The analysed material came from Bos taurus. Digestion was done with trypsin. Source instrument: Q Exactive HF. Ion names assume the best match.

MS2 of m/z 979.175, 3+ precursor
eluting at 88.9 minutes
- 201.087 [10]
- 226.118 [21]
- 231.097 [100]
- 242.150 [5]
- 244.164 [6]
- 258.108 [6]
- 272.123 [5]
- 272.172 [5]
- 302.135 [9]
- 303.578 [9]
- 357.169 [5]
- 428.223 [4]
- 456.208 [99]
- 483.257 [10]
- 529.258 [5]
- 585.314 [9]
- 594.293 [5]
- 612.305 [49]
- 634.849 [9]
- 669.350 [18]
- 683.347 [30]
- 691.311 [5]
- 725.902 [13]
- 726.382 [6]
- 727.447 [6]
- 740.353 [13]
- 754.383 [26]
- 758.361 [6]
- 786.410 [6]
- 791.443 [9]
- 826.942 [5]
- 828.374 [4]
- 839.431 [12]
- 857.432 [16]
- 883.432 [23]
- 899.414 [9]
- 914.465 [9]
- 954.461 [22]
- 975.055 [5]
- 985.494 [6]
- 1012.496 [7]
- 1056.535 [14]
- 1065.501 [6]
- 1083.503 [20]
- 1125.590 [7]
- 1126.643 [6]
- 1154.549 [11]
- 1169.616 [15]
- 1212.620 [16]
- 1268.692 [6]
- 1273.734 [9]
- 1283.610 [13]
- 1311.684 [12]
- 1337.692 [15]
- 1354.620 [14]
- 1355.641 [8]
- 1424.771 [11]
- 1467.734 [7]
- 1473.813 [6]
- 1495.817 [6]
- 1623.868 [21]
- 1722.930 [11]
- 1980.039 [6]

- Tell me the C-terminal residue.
  D = aspartate.

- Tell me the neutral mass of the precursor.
  2934.503 Da, found by subtracting 1.00728 from the m/z and multiplying the difference by 3.

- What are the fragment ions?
  201.087 → int(AE)
226.118 → int(PGA)
231.097 → y2
258.108 → int(QE)
272.123 → int(AEA)
302.135 → y3
428.223 → int(EAAR)
456.208 → y5
483.257 → b6-H2O
594.293 → y6-H2O
612.305 → y6
683.347 → y7
740.353 → b8-H2O
754.383 → y8
758.361 → b8
839.431 → b9-H2O
857.432 → b9
883.432 → y9
914.465 → b10
954.461 → y10
985.494 → b11
1056.535 → b12
1065.501 → y11-H2O
1083.503 → y11
1154.549 → y12
1169.616 → b13
1268.692 → b14
1283.610 → y13
1337.692 → b15-H2O
1354.620 → y14
1467.734 → y15

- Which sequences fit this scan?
    AGSLTAQEVGAALVSLLAEAEAEAARPGAPD: 98%

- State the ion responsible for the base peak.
  That's y2 at m/z 231.097, in other words the last 2 residues (PD), charge 1+.

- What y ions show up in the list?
  y2, y3, y5, y6, y7, y8, y9, y10, y11, y12, y13, y14 and y15.

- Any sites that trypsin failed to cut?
  The peptide contains none.